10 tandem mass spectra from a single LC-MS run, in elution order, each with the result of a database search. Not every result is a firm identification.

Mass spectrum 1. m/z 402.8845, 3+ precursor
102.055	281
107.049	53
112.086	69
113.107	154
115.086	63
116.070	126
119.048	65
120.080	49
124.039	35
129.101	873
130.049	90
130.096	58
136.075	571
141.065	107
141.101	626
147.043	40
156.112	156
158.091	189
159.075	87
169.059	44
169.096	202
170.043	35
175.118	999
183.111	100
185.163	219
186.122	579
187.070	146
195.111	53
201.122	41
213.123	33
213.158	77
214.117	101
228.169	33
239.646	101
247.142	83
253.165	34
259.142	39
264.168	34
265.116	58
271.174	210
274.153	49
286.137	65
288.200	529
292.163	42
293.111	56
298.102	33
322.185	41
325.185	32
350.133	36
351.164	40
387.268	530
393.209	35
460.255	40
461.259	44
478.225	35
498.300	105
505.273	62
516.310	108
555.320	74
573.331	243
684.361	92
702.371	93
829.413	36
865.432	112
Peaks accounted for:
175.118: y1+
288.200: y2+
387.268: y3+
516.310: y4+
573.331: y5+
702.371: y6+
865.432: y7+
214.117: b2+
505.273: b4+
158.091: y1-NH3+
271.174: y2-NH3+
498.300: y4-H2O+
555.320: y5-H2O+
684.361: y6-H2O+
325.185: b3-NH3+
186.122: a2+
159.075: int. EG-CO
169.059: int. EG-H2O
185.163: int. VI-CO
187.070: int. EG
213.158: int. VI
228.169: int. VK
264.168: int. KY-CO
265.116: int. YE-CO
286.137: int. GEV
292.163: int. KY
293.111: int. YE
350.133: int. YEG
478.225: int. KYEG
102.055: Imm-E
112.086: Imm-R-NH3
136.075: Imm-Y
Possible peptides:
1. (+57.02)-GVKYEGEVIR (confidence 70%)
Observed mass: 1205.632 Da

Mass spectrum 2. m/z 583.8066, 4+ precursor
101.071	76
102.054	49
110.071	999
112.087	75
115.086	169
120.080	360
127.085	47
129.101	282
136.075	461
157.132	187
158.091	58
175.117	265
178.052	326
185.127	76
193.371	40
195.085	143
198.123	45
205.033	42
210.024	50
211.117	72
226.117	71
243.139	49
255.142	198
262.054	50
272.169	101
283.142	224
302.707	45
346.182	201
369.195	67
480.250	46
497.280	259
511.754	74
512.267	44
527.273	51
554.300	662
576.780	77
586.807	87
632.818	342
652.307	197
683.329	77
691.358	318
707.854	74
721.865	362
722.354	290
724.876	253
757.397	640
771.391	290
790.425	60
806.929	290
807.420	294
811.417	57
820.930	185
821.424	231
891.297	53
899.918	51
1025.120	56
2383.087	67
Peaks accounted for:
175.117: y1+
272.169: y2+
497.280: y4+
554.300: y5+
691.358: y6+
346.182: y6++
790.425: y7+
757.397: b7+
527.273: b10++
721.865: b15++
771.391: b16++
820.930: b17++
158.091: y1-NH3+
255.142: y2-NH3+
480.250: y4-NH3+
211.117: b2-NH3+
811.417: b8-NH3+
195.085: int. HG
198.123: int. PQ-CO
226.117: int. PQ
101.071: Imm-Q
110.071: Imm-H
112.087: Imm-R-NH3
120.080: Imm-F
821.424: b17++ M+1
Possible peptides:
1. ARQGSTRAPQFAGGGVVHGPQPR at M+1 (confidence 90%)
Modified residues: none; Calculated mass: 2330.2104 Da; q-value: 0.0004; Protein: Large ribosomal subunit protein uL4 (rplD, Q9L0D9); Observed mass: 2331.197 Da (M+1 peak); Order taken from the database: A1-R7, A8-Q10, F11-G15, P20-Q21

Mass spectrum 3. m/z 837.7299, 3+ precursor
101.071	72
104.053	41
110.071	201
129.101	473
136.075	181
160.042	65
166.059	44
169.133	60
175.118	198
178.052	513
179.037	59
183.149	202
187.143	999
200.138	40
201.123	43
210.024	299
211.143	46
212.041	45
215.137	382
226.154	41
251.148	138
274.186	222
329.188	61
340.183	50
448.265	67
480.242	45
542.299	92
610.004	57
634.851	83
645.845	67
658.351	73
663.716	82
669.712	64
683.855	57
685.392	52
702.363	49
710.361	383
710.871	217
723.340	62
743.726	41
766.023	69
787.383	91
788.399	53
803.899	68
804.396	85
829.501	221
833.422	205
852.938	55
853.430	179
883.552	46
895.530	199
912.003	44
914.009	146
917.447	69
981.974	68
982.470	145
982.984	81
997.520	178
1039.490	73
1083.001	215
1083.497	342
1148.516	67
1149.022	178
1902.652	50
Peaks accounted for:
175.118: y1+
274.186: y2+
658.351: y6+
787.383: y7+
997.520: y9+
645.845: y11++
710.361: y12++
852.938: y15++
917.447: y16++
981.974: y17++
1039.490: y18++
1083.001: y19++
1148.516: y20++
215.137: b2+
187.143: a2+
340.183: int. PIE
104.053: Imm-M
110.071: Imm-H
982.470: y17++ M+1
1083.497: y19++ M+1
1149.022: y20++ M+1
Possible peptides:
1. TLMSDEEVADERHPIEASPEVR at M+1 (confidence 99%)
Modified residues: none; Calculated mass: 2509.1755 Da; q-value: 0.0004; Protein: Cytochrome bc1 complex Rieske iron-sulfur subunit (qcrA, Q9X807); Observed mass: 2510.168 Da (M+1 peak); Order taken from the database: T1-L2, V8-D10, R12-H13, P14-I15, A17-E20

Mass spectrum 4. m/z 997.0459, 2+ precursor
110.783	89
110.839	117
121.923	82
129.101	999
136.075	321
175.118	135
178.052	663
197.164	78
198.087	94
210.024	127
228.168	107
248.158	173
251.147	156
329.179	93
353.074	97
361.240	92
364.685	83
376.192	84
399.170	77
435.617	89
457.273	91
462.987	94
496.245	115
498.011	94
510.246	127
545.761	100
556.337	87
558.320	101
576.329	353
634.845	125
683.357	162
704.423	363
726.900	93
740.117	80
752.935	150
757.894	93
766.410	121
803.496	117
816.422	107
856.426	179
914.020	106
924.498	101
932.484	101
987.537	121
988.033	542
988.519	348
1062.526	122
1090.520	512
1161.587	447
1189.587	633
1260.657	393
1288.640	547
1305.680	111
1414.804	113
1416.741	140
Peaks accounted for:
248.158: y2+
361.240: y3+
576.329: y5+
704.423: y6+
803.496: y7+
856.426: b8+
510.246: b9++
1090.520: b10+
545.761: b10++
1189.587: b11+
1288.640: b12+
1416.741: b13+
816.422: b15++
129.101: y1-H2O+
558.320: y5-H2O+
1062.526: a10+
1161.587: a11+
1260.657: a12+
987.537: parent-H2O++
988.033: parent-NH3++
228.168: int. VK
329.179: int. NTL
457.273: int. KNTL
136.075: Imm-Y
Possible peptides:
1. RSLGENAQYAVVKNTLTK at M+1 (confidence 90%)
Modified residues: none; Calculated mass: 1991.0800 Da; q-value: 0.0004; Protein: Large ribosomal subunit protein uL10 (rplJ, P41103); Observed mass: 1992.077 Da (M+1 peak); Order taken from the database: R1-Q8, N14-T15, T17-K18

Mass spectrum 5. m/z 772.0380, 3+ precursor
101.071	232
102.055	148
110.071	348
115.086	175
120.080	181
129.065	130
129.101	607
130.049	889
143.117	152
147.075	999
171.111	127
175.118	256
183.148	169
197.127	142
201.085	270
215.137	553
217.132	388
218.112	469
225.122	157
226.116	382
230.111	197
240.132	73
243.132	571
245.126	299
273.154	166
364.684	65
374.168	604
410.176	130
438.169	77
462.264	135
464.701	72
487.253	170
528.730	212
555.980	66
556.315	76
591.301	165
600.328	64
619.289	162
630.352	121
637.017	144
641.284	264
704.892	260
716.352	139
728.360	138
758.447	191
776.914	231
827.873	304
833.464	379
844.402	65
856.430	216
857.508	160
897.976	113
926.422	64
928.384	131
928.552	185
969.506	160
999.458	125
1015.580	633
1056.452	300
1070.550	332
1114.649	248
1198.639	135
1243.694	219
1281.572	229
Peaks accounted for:
147.075: y1+
218.112: y2+
438.169: b4+
464.701: b9++
1056.452: b10+
528.730: b10++
1281.572: b12+
641.284: b12++
827.873: b15++
129.065: y1-H2O+
130.049: y1-NH3+
201.085: y2-NH3+
926.422: b17-NH3++
410.176: a4+
374.168: int. PFE
487.253: int. PFEI
619.289: int. PHGAQQ
716.352: int. PFEITQ
101.071: Imm-Q
102.055: Imm-E
110.071: Imm-H
120.080: Imm-F
Possible peptides:
1. GDQHPHGAQQPQPFEITQVAQ at M+1 (confidence 85%)
Modified residues: none; Calculated mass: 2312.0934 Da; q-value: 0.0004; Protein: Large ribosomal subunit protein uL13 (rplM, Q53874); Observed mass: 2313.092 Da (M+1 peak); Order taken from the database: G1-H4, P5-Q9, P11-Q12, P13-E15, I16-V19

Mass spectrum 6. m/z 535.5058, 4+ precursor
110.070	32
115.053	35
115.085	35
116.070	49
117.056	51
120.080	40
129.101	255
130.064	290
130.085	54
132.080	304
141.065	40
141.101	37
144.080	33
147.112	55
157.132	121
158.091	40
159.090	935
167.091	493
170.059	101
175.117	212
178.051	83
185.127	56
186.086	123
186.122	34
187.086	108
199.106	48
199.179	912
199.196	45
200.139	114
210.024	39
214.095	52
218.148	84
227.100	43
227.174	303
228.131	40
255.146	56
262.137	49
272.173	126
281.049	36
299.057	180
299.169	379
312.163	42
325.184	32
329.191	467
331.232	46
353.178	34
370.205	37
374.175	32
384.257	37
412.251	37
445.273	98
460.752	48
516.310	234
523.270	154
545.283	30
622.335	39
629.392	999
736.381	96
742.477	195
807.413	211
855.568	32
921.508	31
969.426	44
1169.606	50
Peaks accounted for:
175.117: y1+
329.191: y3+
523.270: y4+
262.137: y4++
622.335: y5+
736.381: y6+
807.413: y7+
460.752: y8++
158.091: y1-NH3+
312.163: y3-NH3+
545.283: y9-NH3++
141.065: b2-CH4SO+
969.426: b10-CH4SO+
299.169: int. IAN
370.205: int. KGSP
110.070: Imm-H
159.090: Imm-W
Possible peptides:
1. M(+15.99)GSGKGSPEWWIANVH(+57.02)PGR (confidence 20%)
2. MGSGKGSPEW(+15.99)WIANVH(+57.02)PGR (confidence 10%)
3. MGSGKGSPEWW(+15.99)IANVH(+57.02)PGR (confidence 10%)
Observed mass: 2137.994 Da

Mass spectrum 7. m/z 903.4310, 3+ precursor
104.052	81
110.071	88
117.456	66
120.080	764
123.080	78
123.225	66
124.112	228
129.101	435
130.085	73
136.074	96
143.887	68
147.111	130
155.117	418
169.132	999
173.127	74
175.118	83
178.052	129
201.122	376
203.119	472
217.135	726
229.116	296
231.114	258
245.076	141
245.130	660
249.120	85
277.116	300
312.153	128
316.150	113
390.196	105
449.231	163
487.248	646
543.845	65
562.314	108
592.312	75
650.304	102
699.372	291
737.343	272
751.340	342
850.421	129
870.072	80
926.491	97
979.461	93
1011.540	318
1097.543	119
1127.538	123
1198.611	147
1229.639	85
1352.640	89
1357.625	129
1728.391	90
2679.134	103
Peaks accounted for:
147.111: y1+
449.231: y4+
562.314: y5+
699.372: y6+
926.491: y8+
1198.611: y11+
245.130: b2+
129.101: y1-H2O+
130.085: y1-NH3+
217.135: a2+
316.150: int. VES
104.052: Imm-M
110.071: Imm-H
120.080: Imm-F
Possible peptides:
1. LMVESLDESGSDFVTGNVQHINSTK at M+1 (confidence 90%)
Modified residues: none; Calculated mass: 2706.2807 Da; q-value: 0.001; Protein: Glycosyltransferase (SCO2590, Q8CJZ1); Observed mass: 2707.271 Da (M+1 peak); Order taken from the database: L1-M2, V3-V14, T15-N17, V18-Q19, N22-T24

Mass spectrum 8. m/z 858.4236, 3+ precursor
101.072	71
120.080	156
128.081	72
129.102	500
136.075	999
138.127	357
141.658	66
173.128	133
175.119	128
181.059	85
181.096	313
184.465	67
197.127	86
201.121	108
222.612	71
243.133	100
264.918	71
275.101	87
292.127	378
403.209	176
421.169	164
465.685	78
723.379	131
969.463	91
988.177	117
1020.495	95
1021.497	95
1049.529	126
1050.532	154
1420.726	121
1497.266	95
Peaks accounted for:
175.119: y1+
403.209: y3+
1049.529: y9+
1420.726: y12+
292.127: b2+
421.169: b3+
275.101: b2-NH3+
969.463: b17-H2O++
1020.495: b18-NH3++
243.133: int. EI
101.072: Imm-Q
120.080: Imm-F
136.075: Imm-Y
1050.532: y9+ M+1
Possible peptides:
1. YQEIVDFSGINEKGDFITLPMR at M+1 (confidence 75%)
2. YQEIVDFSGIN(+0.98)EKGDFITLPMR (confidence 10%)
Observed mass: 2572.249 Da (M+1 peak)

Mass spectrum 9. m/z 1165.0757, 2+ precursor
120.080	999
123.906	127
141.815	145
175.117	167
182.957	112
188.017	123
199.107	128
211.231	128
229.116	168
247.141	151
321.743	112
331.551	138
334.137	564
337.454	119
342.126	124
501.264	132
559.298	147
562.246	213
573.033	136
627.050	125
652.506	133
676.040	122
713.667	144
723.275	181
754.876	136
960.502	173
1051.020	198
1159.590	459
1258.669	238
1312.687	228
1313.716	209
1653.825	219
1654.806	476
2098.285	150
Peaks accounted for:
175.117: y1+
1653.825: y14+
334.137: b3+
562.246: b5+
1654.806: b15+
229.116: int. VE
247.141: int. FV
342.126: int. PED
120.080: Imm-F
Possible peptides:
1. ADFVELPEDPETLVVEQIER at M+1 (confidence 80%)
Observed mass: 2328.137 Da (M+1 peak)

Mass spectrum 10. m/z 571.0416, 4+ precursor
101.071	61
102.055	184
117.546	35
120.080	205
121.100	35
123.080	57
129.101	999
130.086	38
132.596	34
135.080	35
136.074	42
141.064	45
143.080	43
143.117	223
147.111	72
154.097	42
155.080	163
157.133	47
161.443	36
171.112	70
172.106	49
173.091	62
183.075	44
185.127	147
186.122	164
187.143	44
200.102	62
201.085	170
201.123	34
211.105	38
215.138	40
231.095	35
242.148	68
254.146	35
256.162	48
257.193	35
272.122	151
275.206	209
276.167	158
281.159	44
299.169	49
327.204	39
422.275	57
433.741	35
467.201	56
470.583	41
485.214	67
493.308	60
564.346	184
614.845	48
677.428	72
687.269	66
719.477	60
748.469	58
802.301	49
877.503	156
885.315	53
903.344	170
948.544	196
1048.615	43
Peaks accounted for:
147.111: y1+
275.206: y2+
422.275: y3+
493.308: y4+
564.346: y5+
677.428: y6+
748.469: y7+
877.503: y8+
948.544: y9+
129.101: y1-H2O+
130.086: y1-NH3+
257.193: y2-H2O+
614.845: y12-H2O++
485.214: b5-H2O+
687.269: b7-H2O+
802.301: b8-H2O+
903.344: b9-H2O+
102.055: a1+
242.148: int. AVA
256.162: int. AIA
272.122: int. AEA
299.169: int. QAV
101.071: Imm-Q
120.080: Imm-F
Possible peptides:
1. EGGKMSDDTLQAVAEAIAAFKK at M+1 (confidence 90%)
Modified residues: none; Calculated mass: 2279.1467 Da; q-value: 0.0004; Protein: ATP synthase subunit alpha (atpA, Q9K4D5); Observed mass: 2280.137 Da (M+1 peak); Order taken from the database: E1-V13

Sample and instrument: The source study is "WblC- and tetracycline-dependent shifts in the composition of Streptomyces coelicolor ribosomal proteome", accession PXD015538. Source species: Streptomyces coelicolor A3(2). The study tests whether the antibiotic-responsive transcription factor WblC (WhiB7) changes the protein composition of ribosomes during tetracycline stress in Streptomyces coelicolor. 70S ribosome fractions from untreated wild type, tetracycline-treated wild type and tetracycline-treated ΔwblC cells were compared by label-free quantitative proteomics. Conditions of this sample: strain: A3(2); material: 70S ribosome fraction; genotype: wblC deletion mutant; treatment: tetracycline; dose: 0.25 µg/ml; time: 2 h. Proteins were proteolysed with trypsin. Precursors were fragmented using HCD; instrument: Q Exactive.